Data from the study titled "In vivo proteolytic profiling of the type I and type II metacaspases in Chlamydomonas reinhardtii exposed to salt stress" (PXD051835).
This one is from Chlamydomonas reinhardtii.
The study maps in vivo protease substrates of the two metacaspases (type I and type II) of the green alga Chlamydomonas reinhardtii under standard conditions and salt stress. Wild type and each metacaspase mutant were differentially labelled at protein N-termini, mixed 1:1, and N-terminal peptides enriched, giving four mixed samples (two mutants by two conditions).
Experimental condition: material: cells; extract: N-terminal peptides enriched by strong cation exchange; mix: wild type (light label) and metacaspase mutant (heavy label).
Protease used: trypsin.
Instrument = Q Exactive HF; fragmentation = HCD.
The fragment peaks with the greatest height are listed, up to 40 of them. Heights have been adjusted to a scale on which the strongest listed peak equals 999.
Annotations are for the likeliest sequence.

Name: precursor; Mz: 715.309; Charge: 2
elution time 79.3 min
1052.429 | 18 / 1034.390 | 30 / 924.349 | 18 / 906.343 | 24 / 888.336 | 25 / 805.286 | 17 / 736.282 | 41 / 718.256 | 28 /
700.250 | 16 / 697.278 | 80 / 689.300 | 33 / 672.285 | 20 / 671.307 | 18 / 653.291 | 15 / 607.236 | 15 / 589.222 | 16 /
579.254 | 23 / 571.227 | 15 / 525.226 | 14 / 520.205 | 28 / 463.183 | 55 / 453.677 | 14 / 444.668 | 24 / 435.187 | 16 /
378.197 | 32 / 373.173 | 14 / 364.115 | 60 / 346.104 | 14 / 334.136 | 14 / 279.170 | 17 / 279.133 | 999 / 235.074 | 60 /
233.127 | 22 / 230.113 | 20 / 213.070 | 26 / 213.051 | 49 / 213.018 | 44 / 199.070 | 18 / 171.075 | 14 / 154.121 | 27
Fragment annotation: 171.075 = b2-CH4SO | 230.113 = int. TQ | 235.074 = b2 | 279.133 = y2 | 346.104 = b3-H2O | 364.115 = b3 | 373.173 = int. SEVG | 378.197 = y3 | 435.187 = a4 | 463.183 = b4 | 520.205 = b5 | 589.222 = b6-H2O | 607.236 = b6 | 672.285 = b7-CH4SO | 736.282 = b7 | 906.343 = b9-H2O | 924.349 = b9 | 1034.390 = b10-H2O | 1052.429 = b10
Candidates:
* M(+15.99)SEVGSESTQVPY (prob. 99%)
Monoisotopic mass: 1428.6079 Da; Share of listed intensity explained: 74%; Cleavages seen: 9 of 12; Cleavage: one end was not made by the enzyme; Order not fixed by the main ion series: M1-S2, S8-T9, P12-Y13